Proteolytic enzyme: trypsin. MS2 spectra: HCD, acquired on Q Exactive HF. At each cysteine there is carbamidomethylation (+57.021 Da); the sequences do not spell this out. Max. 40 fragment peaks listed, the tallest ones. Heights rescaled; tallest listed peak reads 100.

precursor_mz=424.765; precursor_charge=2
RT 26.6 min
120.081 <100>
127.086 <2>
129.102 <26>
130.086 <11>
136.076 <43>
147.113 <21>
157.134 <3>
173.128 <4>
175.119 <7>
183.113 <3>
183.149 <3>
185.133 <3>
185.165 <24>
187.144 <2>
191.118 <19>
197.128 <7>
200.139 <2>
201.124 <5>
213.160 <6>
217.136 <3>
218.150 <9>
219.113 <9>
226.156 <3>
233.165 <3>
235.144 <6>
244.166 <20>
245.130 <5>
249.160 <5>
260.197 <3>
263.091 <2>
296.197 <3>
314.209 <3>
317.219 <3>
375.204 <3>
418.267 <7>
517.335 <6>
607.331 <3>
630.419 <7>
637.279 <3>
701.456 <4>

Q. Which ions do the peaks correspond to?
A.
ion	m/z
imm. F	120.081
y1-H2O	129.102
internal IV-CO	185.165
y1	147.113
a2	191.118
y1-NH3	130.086
b2	219.113
y2	218.150
y4	418.267
y6	630.419
y5	517.335
internal IV	213.160
y2-NH3	201.124
y7	701.456
y3	317.219
internal IVT-H2O	296.197
internal IVT	314.209
y2-H2O	200.139

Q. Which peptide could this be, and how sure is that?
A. FAIVTVAK (firm)